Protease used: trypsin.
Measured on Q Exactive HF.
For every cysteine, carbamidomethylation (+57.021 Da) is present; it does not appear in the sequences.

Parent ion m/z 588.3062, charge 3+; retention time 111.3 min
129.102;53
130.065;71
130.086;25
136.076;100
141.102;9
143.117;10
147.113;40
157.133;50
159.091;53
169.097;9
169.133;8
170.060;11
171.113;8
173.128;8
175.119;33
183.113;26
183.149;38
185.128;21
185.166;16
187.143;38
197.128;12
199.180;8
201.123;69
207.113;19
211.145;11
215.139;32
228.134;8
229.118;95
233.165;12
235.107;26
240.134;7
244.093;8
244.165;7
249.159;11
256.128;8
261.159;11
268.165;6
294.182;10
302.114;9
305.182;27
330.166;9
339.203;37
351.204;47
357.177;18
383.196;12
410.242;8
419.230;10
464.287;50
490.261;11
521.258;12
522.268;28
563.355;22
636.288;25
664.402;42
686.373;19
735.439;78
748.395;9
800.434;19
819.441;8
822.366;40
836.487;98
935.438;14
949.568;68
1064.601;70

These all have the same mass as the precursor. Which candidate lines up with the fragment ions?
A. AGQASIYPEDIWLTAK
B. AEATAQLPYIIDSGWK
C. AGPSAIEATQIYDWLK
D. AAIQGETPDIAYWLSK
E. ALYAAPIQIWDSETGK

E, that is, ALYAAPIQIWDSETGK.

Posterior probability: 0.99
Peak assignments:
ion	m/z
y1-H2O	129.10
y1-NH3	130.09
Imm-Y	136.08
y1	147.11
a2	157.13
Imm-W	159.09
b2	185.13
int AAP	240.13
y3	305.18
int PIQ	339.20
int APIQ	410.24
b4	419.23
b5	490.26
y5	521.26
y6	636.29
y7	822.37
y8	935.44